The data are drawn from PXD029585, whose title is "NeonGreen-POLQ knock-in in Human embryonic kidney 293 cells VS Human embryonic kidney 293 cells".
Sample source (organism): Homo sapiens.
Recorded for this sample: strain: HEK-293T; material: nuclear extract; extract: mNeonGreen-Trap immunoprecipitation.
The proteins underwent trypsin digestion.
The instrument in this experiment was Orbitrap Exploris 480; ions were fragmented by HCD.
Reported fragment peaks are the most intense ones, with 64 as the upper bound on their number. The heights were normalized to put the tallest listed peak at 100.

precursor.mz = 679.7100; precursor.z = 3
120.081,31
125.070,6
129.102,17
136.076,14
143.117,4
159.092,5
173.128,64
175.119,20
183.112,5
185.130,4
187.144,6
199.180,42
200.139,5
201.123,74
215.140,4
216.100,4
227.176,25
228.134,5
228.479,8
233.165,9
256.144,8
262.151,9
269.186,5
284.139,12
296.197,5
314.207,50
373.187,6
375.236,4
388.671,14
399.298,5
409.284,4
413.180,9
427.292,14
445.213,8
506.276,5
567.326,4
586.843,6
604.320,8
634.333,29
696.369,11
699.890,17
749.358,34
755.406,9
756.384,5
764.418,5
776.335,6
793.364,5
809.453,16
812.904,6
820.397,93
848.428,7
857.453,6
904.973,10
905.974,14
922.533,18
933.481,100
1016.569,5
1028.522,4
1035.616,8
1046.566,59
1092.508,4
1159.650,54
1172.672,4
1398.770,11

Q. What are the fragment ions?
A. y1 +R at 175.119, y4 +YTK at 567.326, y5 +E at 696.369, y6 +L at 809.453, y7 +I at 922.533, y8 +L at 1035.616, y9 +H at 1172.672, y9++ at 586.843, y11 +PE at 1398.770, y11++ at 699.890, y12++ +E at 764.418, y13++ +W at 857.453, y14++ +P at 905.974, y14+++ at 604.320, b2 +IL at 227.176, y12-H2O++ at 755.406, a2 at 199.180, internal PWE at 413.180, internal PWEPEH at 776.335, immonium Y at 136.076, immonium W at 159.092

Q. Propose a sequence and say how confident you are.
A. ILPWEPEHLILEYTKR 0.99
Likely also present: TVLLLADQMISR/2 at m/z 680.39, with b2 at 201.123, y2 at 262.151, b3 at 314.207, y3 at 375.236, b4 at 427.292, y4 at 506.276, y5 at 634.333, y6 at 749.358, y7 at 820.397, y8 at 933.481, y9 at 1046.566, y10 at 1159.650